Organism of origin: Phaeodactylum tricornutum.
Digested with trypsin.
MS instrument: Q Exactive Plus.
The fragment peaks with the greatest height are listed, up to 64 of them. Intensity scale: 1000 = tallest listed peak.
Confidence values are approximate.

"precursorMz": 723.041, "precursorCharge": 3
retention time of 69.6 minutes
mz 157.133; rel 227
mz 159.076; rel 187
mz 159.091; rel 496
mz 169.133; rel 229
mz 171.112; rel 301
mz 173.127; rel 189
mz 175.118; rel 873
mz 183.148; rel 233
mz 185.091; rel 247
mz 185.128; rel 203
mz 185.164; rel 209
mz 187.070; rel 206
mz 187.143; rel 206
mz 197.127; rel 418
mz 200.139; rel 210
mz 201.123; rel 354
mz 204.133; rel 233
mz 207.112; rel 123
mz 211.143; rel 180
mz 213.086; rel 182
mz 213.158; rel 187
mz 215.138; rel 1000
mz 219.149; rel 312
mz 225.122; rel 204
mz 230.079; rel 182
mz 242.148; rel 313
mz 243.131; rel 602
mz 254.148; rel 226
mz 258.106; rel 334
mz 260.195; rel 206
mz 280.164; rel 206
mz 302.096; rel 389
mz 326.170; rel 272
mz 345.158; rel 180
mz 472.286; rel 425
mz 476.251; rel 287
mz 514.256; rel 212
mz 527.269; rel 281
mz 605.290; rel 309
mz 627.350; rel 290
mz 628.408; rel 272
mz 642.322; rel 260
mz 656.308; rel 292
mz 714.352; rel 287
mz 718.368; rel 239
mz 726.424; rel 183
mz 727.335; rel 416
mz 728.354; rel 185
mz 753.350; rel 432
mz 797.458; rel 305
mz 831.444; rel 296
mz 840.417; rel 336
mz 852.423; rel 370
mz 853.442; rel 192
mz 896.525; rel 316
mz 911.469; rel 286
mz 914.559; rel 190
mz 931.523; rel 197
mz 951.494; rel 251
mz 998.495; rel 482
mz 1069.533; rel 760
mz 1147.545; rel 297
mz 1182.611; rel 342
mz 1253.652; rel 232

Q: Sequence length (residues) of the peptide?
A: Residue count: 20.

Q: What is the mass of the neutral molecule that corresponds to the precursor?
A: 2166.101 Da, found by subtracting 1.00728 from the m/z and multiplying the difference by 3.

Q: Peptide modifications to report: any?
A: Modified: yes (carbamidomethylation on C7).

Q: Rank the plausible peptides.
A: ELTPSLC[Carbamidomethyl]LAIASALAEQSHR
Conf.: firm, 99%
Other possibilities: none

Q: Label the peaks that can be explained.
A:
- 175.118: y1
- 527.269: y4
- 656.308: y5
- 727.335: y6
- 840.417: y7
- 911.469: y8
- 998.495: y9
- 1069.533: y10
- 1182.611: y11
- 1253.652: y12
- 243.131: b2
- 225.122: b2-H2O
- 326.170: b3-H2O
- 215.138: a2
- 345.158: int C[Carbamidomethyl]LA
- 642.322: int PSLC[Carbamidomethyl]LA